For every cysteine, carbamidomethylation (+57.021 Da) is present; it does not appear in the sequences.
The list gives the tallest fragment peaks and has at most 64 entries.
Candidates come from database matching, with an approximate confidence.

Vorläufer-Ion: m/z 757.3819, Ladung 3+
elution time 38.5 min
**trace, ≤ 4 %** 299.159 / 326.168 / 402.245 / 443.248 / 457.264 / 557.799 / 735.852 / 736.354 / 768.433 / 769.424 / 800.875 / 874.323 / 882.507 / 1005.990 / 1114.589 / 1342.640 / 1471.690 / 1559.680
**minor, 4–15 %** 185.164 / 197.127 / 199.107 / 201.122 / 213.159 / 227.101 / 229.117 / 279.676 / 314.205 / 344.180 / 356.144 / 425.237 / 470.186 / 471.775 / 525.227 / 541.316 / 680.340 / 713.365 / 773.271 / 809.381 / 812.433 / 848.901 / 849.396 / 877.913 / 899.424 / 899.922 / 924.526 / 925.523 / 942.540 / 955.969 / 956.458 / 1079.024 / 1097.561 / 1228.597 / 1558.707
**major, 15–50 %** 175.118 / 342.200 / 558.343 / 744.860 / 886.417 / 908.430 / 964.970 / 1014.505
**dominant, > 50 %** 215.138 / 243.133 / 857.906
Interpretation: IEVITPEENMGDIVGDLNRR
Chance of being right: 0.99
Calculated mass: 2269.1372 Da
Intensity explained: 88%
Protein's organism: Flavobacterium johnsoniae
Precursor neutral mass: 2269.124 Da
Matched peaks: 175.118 -> y1; 185.164 -> int VI-CO; 199.107 -> int TP; 201.122 -> int EV-CO; 213.159 -> int VI; 215.138 -> a2; 227.101 -> int PE; 229.117 -> int EV; 243.133 -> b2; 279.676 -> y4^2; 314.205 -> a3; 342.200 -> b3; 356.144 -> int PEE; 443.248 -> int EVIT; 470.186 -> int PEEN; 471.775 -> y8^2; 541.316 -> y4-NH3; 557.799 -> y10^2; 558.343 -> y4; 680.340 -> y12^2; 713.365 -> y6-NH3; 735.852 -> y13-H2O^2; 736.354 -> y13-H2O^2+i; 744.860 -> y13^2; 800.875 -> y14-NH3^2; 809.381 -> y14^2; 812.433 -> y7-NH3; 848.901 -> y15-H2O^2; 849.396 -> y15-NH3^2; 857.906 -> y15^2; 899.424 -> y16-H2O^2; 899.922 -> y16-NH3^2; 908.430 -> y16^2; 924.526 -> y8-H2O; 925.523 -> y8-NH3; 942.540 -> y8; 955.969 -> y17-H2O^2; 956.458 -> y17-NH3^2; 964.970 -> y17^2; 1005.990 -> y18-NH3^2; 1014.505 -> y18^2; 1079.024 -> y19^2; 1097.561 -> y10-NH3; 1114.589 -> y10; 1228.597 -> y11-NH3; 1342.640 -> y12-NH3; 1471.690 -> y13-NH3

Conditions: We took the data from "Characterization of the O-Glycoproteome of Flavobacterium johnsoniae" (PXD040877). Organism of origin: Flavobacterium johnsoniae UW101. Experimental condition: strain: UW101; material: soluble fraction; extract: SDS-PAGE gel bands, trypsin digest. The sample was digested using trypsin. The data come from Orbitrap Fusion Lumos.